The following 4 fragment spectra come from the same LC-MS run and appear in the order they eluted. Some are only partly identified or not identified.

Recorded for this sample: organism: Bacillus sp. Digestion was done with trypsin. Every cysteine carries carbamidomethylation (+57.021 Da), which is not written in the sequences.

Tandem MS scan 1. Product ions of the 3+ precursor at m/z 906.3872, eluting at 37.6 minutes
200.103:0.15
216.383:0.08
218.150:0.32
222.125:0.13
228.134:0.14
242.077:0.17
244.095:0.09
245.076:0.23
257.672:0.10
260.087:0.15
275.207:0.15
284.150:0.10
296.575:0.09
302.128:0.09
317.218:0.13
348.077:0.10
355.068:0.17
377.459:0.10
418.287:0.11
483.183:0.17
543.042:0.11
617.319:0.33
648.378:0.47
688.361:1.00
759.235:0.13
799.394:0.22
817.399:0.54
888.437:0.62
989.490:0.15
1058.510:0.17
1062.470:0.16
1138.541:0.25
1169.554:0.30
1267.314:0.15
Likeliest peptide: unknown

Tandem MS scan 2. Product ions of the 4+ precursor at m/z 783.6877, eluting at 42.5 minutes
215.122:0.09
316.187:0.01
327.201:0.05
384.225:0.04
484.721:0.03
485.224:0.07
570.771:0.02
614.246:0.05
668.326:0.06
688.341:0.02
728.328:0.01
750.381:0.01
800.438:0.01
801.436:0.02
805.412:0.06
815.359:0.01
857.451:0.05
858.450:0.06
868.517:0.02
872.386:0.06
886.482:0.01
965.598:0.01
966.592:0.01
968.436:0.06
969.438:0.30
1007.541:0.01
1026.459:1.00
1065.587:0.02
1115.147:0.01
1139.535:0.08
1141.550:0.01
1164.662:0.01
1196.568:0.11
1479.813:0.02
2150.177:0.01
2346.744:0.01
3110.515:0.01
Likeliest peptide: no reliable match

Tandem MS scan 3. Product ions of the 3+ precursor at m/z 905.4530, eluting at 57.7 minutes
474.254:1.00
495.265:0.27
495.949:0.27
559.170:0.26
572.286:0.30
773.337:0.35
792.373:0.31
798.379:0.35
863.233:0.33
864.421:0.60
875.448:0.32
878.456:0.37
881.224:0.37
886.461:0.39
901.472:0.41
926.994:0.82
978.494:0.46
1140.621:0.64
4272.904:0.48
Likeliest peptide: unassigned

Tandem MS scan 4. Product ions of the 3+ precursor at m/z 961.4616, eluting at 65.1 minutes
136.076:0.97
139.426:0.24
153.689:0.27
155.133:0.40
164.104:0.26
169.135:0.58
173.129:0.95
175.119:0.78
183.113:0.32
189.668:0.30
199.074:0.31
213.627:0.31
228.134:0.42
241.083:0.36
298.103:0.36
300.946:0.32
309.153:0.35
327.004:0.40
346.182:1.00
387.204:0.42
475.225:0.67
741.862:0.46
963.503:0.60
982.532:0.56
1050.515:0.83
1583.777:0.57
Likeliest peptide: no confident match